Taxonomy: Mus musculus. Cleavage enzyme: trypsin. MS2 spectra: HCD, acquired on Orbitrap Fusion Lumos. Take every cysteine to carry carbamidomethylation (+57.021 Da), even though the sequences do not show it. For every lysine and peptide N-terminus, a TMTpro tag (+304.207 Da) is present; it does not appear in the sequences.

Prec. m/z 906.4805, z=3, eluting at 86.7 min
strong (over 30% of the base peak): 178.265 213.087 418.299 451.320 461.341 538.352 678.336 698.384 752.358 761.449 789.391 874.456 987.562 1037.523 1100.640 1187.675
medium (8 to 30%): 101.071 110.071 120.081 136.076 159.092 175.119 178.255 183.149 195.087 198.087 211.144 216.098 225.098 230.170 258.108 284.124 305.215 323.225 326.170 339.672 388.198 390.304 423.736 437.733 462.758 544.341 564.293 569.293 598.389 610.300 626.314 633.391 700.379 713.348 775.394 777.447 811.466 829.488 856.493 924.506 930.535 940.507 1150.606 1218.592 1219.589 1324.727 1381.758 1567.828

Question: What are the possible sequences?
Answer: SGDNPVYIWGHSLGTGVATNLVR
Match probability: 99%
Competing matches: none

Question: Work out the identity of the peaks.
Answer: 678.336 -> b4, 874.456 -> b6, 987.562 -> y10, 1187.675 -> y12, 1037.523 -> b7, 1100.640 -> y11, 305.215 -> cleaved tag, 1381.758 -> y14, 110.071 -> imm H, 564.293 -> b3, 175.119 -> y1, 136.076 -> imm Y, 159.092 -> imm W, 1150.606 -> b8, 1567.828 -> y15, 829.488 -> y8, 775.394 -> b5, 216.098 -> int(GTG), 198.087 -> int(GTG-H2O), 930.535 -> y9, 1324.727 -> y13

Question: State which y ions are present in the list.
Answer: y1, y8, y9, y10, y11, y12, y13, y14 and y15.

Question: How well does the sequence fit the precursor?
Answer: Using the theoretical m/z of 906.4825, one obtains an error of -2.2 ppm.